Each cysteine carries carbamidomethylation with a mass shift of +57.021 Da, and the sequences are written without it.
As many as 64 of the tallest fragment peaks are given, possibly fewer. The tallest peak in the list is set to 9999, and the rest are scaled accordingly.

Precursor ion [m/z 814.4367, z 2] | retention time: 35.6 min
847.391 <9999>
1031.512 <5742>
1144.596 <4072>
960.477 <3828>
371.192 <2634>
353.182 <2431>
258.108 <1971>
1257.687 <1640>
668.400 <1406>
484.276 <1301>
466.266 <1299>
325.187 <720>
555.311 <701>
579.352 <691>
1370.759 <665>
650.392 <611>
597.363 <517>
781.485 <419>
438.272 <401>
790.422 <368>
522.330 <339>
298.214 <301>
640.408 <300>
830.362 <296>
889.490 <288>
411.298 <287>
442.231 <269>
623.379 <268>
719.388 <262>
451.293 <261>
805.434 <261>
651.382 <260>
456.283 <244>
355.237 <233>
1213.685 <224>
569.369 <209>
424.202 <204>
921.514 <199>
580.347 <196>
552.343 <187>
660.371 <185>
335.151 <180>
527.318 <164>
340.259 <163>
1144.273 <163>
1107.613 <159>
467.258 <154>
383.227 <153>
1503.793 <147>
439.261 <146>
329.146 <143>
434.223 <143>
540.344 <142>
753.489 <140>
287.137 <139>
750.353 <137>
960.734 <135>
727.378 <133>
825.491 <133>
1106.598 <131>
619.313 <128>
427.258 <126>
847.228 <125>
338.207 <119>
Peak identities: y2 +CR at 335.151, y3 +V at 434.223, y6 +MNA at 750.353, y7 +P at 847.391, y7²⁺ at 424.202, y8 +L at 960.477, y9 +A at 1031.512, y10 +L at 1144.596, y11 +L at 1257.687, y12 +L at 1370.759, b2 +EQ at 258.108, b3 +L at 371.192, b4 +L at 484.276, b5 +L at 597.363, b6 +A at 668.400, b7 +L at 781.485, y7-NH3 at 830.362, b3-H2O at 353.182, b4-H2O at 466.266, b4-NH3 at 467.258, b5-H2O at 579.352, b6-H2O at 650.392, b6-NH3 at 651.382, b10-NH3 at 1106.598, a4 at 456.283, a5 at 569.369, a6 at 640.408, a7 at 753.489, parent-H2O²⁺ at 805.434, int. LLA at 298.214, int. LLL at 340.259, int. QLL at 355.237, int. LLLA at 411.298
Match: EQLLLALPMNAVCR
ID confidence: confident
Theoretical neutral mass: 1626.8586 Da
Precursor error: +0.2 ppm
Backbone bonds with an ion: 9 of 13
Protein's organism: Myxococcus xanthus
Residues the ladder does not order: E1-Q2, M9-A11, C13-R14

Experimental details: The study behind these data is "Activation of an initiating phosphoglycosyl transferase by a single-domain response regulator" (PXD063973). The sample originates from Myxococcus xanthus DK 1622. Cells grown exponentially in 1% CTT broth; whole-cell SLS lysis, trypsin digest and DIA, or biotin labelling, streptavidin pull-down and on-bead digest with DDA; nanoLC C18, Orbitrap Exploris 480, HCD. Recorded for this sample: strain: DK1622 background; material: cells. The protease used was trypsin. Spectra from Orbitrap Exploris 480, fragmentation method HCD.